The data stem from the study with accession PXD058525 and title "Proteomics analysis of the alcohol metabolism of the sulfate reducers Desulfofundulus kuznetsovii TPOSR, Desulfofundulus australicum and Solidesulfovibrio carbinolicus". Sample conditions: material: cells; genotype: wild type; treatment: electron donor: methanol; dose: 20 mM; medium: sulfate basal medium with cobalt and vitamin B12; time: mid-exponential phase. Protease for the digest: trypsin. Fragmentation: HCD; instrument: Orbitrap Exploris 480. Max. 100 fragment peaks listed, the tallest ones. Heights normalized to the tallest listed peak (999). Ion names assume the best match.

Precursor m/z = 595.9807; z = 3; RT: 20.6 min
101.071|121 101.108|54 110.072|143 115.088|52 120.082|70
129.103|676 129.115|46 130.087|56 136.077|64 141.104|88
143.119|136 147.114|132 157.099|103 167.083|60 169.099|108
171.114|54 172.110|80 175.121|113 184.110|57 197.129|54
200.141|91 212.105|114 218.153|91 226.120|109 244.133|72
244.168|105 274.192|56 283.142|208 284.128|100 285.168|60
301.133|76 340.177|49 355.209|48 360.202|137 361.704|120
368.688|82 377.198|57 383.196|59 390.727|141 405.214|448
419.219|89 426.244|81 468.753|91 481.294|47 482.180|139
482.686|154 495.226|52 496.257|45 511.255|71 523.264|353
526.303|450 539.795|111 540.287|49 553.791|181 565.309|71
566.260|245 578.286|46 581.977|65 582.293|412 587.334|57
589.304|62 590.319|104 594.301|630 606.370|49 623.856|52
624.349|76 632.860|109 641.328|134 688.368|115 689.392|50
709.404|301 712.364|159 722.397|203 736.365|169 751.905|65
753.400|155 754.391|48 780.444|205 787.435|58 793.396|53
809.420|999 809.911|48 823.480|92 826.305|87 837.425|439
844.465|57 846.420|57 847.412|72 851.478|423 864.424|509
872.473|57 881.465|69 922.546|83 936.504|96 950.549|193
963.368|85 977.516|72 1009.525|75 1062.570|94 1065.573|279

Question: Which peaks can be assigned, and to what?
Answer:
147.114  y(1)
244.168  y(2)
526.303  y(5)
641.328  y(6)
712.364  y(7)
809.420  y(8)
405.214  y(8) 2+
169.099  b(2)
582.293  b(6)
736.365  b(8)
864.424  b(9)
977.516  b(10)
129.103  y(1)-H2O
130.087  y(1)-NH3
594.301  y(12)-NH3 2+
846.420  b(9)-H2O
847.412  b(9)-NH3
141.104  a(2)
283.142  QPG internal
284.128  PAD internal
383.196  PIGD internal
495.226  PADPN internal
511.255  PIGDQ internal
566.260  PADPNA internal
101.071  imm. Q
101.108  imm. K

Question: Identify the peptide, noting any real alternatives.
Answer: APIGDQPGQIPADPNAPK (confident)

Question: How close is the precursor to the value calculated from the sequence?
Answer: Referenced to the computed m/z of 595.9758, the error is +8.1 ppm.

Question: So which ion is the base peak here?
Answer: The ion at m/z 809.420 is y(8), corresponding to the last 8 residues (PADPNAPK), charge 1+.